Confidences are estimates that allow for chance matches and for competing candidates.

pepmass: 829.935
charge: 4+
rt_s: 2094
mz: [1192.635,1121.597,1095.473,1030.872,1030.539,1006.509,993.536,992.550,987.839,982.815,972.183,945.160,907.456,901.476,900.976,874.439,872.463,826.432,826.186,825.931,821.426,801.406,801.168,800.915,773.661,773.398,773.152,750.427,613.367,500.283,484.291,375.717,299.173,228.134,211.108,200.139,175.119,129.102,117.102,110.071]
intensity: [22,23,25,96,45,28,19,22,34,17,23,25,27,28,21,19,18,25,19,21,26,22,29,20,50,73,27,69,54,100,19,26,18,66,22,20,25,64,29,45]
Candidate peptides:
#1 VQKQLVQEYGREPTPEEIAEEIHLPVER, almost certain, 99%
Molecular formula: C146H234N40O48; Bonds covered: 13 of 27; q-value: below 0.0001; Protein match: RNA polymerase sigma factor SigA (sigA, B2UM02); Organism: Akkermansia muciniphila; Observed mass: 3315.711 Da
Matched peaks:
- 175.119: y1
- 500.283: y4
- 613.367: y5
- 750.427: y6
- 375.717: y6 2+
- 992.550: y8
- 1121.597: y9
- 1192.635: y10
- 874.439: y22 3+
- 907.456: y23 3+
- 945.160: y24 3+
- 987.839: y25 3+
- 1030.539: y26 3+
- 773.152: y26 4+
- 228.134: b2
- 484.291: b4
- 1006.509: b17 2+
- 773.398: y13-H2O 2+
- 211.108: b2-NH3
- 200.139: a2
- 110.071: imm(H)
- 1030.872: y26 3+ isotope

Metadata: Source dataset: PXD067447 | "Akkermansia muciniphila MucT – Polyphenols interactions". Taxon: Akkermansia muciniphila ATCC BAA-835. Sample conditions: strain: MucT (ATCC BAA-835); material: cells; medium: basal medium; treatment: vehicle control; time: 12 h. The protease used was trypsin. Data were collected with HCD fragmentation on Orbitrap Exploris 480.